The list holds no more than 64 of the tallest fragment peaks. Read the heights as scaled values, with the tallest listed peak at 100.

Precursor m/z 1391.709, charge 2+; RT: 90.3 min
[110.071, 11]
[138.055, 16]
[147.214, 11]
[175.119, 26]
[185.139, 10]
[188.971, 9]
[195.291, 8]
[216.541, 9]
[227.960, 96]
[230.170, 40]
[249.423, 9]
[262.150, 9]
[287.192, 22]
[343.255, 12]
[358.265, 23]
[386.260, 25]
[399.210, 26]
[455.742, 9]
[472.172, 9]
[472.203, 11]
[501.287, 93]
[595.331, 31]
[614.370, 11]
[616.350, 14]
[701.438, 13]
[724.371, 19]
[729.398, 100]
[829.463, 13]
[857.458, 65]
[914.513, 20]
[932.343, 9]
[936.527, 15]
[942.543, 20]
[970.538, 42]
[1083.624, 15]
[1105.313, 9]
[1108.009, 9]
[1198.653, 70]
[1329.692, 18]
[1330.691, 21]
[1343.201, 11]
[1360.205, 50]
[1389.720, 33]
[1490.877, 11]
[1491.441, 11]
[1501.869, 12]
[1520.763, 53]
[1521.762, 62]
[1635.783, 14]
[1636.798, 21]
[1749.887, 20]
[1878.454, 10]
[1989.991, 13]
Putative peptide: (tmt)-GVDLDQLLDMPNNQLVELM(ox)HSR
Estimated confidence: very likely
Not ruled out: none close
Molecular formula: C115[13C]4H197N32[15N]O39S2
Cleavages seen: 13 of 21
From protein: 40S ribosomal protein S15 (RpS15, Q7JZW2)
Species: Drosophila melanogaster
Precursor neutral mass: 2781.403 Da
Residues the ladder does not order: P11-M19
Identified fragments: 729.398 b5+, 501.287 b3+, 1198.653 b9+, 857.458 b6+, 1521.762 y13-CH4SO+ iso1, 1520.763 y13-CH4SO+, 970.538 b7+, 230.170 tag ion, 1389.720 y12-CH4SO+, 595.331 y5-CH4SO+, 399.210 y3+, 175.119 y1+, 386.260 b2+, 358.265 a2+, 287.192 b1+, 1636.798 y14-CH4SO+ iso1, 1330.691 b10+ iso1, 942.543 a7+, 724.371 y6-CH4SO+, 1329.692 b10+, 1083.624 b8+, 936.527 y8-CH4SO+, 1635.783 y14-CH4SO+, 829.463 a6+, 472.203 internal DLDQ, 110.071 immonium H, 614.370 b4+, 262.150 y2+

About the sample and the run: This sample is of Drosophila melanogaster origin. Digested with trypsin. MS instrument: Orbitrap Fusion | fragmentation: HCD.